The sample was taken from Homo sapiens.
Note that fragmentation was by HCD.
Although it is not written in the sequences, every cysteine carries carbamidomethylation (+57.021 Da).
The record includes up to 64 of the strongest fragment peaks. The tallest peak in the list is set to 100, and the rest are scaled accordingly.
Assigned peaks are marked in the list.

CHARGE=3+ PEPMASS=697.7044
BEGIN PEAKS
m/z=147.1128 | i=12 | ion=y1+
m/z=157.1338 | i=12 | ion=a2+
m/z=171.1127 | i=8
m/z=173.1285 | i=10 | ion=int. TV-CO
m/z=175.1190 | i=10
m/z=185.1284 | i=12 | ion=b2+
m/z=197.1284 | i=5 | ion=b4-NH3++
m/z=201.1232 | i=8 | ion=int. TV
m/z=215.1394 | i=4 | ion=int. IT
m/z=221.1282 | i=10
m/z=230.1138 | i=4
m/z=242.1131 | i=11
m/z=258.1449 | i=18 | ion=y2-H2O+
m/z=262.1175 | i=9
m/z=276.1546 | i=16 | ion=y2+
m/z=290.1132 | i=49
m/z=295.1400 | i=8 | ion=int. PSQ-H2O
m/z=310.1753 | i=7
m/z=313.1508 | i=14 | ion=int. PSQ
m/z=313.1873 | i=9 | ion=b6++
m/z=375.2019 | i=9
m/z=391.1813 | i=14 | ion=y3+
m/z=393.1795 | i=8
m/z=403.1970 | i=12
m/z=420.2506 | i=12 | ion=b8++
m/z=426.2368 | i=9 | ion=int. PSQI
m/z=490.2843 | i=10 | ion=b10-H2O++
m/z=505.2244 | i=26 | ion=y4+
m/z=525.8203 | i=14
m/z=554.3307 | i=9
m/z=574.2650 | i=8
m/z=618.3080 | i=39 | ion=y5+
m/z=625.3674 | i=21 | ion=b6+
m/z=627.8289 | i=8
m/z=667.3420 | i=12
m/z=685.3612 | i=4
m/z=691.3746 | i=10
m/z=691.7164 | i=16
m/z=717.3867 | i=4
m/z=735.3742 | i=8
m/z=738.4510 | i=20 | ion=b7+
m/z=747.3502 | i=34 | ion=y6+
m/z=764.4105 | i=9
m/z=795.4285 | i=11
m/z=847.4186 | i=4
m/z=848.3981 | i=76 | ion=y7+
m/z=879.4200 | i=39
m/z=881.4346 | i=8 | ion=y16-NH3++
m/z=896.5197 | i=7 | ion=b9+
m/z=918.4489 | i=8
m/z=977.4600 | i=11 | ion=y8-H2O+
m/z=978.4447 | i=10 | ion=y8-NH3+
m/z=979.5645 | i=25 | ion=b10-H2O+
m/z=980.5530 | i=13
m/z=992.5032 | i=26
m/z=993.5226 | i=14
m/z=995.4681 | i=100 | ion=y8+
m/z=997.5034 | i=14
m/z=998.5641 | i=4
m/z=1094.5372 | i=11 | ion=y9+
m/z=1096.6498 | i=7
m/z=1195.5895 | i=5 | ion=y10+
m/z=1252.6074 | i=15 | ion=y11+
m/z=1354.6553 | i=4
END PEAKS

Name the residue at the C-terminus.
Lysine, K.

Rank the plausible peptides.
#1 ALKPSQITGTVFTELNDEK, 99%

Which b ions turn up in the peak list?
b2, b6, b7, b8 and b9.

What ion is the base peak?
The signal at m/z 995.4681 corresponds to y8+, namely the last 8 residues (FTELNDEK), charge 1+.

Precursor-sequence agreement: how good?
Error +0.9 ppm vs. calculated m/z 697.7038.